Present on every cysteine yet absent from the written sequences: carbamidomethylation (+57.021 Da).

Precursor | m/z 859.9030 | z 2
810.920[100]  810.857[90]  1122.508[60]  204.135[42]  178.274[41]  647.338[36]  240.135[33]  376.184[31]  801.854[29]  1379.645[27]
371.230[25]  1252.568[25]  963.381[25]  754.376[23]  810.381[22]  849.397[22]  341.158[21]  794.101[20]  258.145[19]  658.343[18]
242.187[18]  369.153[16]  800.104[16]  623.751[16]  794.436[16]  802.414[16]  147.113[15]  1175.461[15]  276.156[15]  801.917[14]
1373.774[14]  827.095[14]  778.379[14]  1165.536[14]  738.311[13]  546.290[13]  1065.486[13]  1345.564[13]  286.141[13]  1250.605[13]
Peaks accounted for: 147.113 y1, 204.135 y2, 240.135 internal KE-H2O, 242.187 b2, 258.145 internal KE, 286.141 internal LGD, 371.230 b3, 376.184 y4, 546.290 y6, 647.338 y7, 754.376 y15-H3PO4++, 810.920 prec-H3PO4++, 849.397 y9, 1065.486 y11-H3PO4, 1122.508 y12-H3PO4, 1250.605 y13-H3PO4, 1379.645 y14-H3PO4
Peptide matches:
- IKEKGS[Phospho]FSDTGLGDGK - 0.90
- IKEKGSFS[Phospho]DTGLGDGK - 0.05
The peaks do not settle the modification site.
Formula: C70H116N19O29P
Mass error: -0.6 ppm
Precursor neutral mass: 1717.791 Da
Stretches of unproven order: I1-K2, K4-F7, S8-D9, G11-L12, G13-D14

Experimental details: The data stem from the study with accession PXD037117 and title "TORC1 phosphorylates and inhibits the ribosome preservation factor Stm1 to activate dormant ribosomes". Species in the dataset: Saccharomyces cerevisiae and Homo sapiens. The sample: extract: phosphopeptides (Fe(III)-IMAC enrichment). Mass spectrometer: Orbitrap Fusion Lumos.